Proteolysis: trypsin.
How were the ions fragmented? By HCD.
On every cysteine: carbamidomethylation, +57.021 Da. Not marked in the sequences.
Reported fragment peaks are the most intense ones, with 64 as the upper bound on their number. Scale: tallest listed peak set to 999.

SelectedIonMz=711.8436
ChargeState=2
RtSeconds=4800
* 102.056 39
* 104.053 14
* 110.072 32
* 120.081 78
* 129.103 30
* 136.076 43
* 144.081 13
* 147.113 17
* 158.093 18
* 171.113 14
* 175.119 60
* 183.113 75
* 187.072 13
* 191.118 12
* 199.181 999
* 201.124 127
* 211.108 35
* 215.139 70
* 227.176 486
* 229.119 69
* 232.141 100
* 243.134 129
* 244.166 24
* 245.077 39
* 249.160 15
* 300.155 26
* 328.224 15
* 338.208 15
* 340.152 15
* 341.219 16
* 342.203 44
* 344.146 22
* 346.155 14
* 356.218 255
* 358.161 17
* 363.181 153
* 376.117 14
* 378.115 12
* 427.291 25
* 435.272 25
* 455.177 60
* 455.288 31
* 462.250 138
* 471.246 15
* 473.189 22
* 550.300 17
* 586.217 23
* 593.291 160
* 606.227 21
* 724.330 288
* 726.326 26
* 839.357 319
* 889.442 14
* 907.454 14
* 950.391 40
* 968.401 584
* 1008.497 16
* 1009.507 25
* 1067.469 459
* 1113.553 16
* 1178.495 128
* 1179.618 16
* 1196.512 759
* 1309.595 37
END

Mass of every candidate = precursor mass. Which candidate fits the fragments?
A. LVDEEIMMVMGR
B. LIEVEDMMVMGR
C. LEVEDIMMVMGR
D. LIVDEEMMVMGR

B, which is LIEVEDMMVMGR.

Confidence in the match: almost certain, 99%
Assigned peaks:
102.06 imm E
104.05 imm M
158.09 y1-NH3
175.12 y1
199.18 a2
201.12 internal-EV-CO
211.11 internal-EV-H2O
215.14 internal-IE-CO
227.18 b2
229.12 internal-EV
232.14 y2
243.13 internal-IE
245.08 internal-ED
328.22 a3
338.21 b3-H2O
340.15 internal-EVE-H2O
342.20 internal-IEV
344.15 internal-VED
346.16 y3-NH3
356.22 b3
358.16 internal-EVE
363.18 y3
376.12 internal-EDM
378.12 internal-DMM
427.29 a4
455.29 b4
462.25 y4
471.25 internal-IEVE
473.19 internal-EVED
593.29 y5
724.33 y6
839.36 y7
950.39 y8-H2O
968.40 y8
1067.47 y9
1178.50 y10-H2O
1196.51 y10
1309.60 y11